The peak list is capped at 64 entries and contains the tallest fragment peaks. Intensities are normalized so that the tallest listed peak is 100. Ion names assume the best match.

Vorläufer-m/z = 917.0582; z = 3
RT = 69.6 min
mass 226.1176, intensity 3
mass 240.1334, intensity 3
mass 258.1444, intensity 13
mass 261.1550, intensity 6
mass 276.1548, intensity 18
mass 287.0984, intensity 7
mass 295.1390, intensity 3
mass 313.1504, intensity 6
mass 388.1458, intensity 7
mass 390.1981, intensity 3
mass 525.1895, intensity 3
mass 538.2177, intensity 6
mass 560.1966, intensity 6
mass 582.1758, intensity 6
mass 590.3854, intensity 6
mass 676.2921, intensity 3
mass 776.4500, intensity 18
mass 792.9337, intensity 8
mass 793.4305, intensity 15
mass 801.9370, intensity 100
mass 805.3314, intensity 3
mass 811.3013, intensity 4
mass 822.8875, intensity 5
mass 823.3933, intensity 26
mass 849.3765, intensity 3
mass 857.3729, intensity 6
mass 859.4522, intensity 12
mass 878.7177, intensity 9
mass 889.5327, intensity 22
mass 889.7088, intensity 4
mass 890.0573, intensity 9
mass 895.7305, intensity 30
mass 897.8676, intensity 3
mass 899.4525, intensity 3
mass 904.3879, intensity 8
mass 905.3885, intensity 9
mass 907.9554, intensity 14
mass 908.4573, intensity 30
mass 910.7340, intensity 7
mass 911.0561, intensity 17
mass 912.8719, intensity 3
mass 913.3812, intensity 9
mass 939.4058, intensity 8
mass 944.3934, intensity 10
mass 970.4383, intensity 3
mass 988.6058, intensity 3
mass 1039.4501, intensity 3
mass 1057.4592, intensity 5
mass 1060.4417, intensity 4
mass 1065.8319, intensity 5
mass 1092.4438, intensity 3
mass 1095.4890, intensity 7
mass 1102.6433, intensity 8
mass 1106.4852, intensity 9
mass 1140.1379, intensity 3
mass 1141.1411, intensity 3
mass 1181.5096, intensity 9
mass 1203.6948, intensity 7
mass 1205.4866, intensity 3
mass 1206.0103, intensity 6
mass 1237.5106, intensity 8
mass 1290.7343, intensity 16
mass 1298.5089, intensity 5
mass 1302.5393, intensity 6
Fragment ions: 276.1548 -> y2+ +EK; 538.2177 -> y4+ +M[Oxidation]D; 939.4058 -> y8+; 1298.5089 -> y11+ +DED; 1095.4890 -> y19++; 1181.5096 -> y21++ +GD; 878.7177 -> y24+++ +GNT; 287.0984 -> b3+ +DGN; 388.1458 -> b4+ +T; 560.1966 -> b6+ +GD; 1106.4852 -> b21++; 1237.5106 -> b23++ +M[Oxidation]D; 258.1444 -> y2-H2O+; 895.7305 -> precursor-CH4SO+++; 911.0561 -> precursor-H2O+++
Best candidate: DGNTGDIKEEGTLVDEDKGTDM[Oxidation]DEK, carrying a sodium ion in place of a proton (+21.982 Da) at an undetermined site (prob. 0.40); alternatively another sequence or form (prob. 0.60)
Precursor neutral mass: 2748.153 Da

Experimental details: The sample was obtained from Arabidopsis thaliana. The sample: material: seedling nuclei; time: 10 days old; genotype: DEK3 T313A-GFP (phospho-null); treatment: GFP immunoprecipitation; extract: anti-GFP pull-down of cross-linked nuclear extract. Protease used: trypsin. Acquisition details: instrument Q Exactive, fragmentation HCD.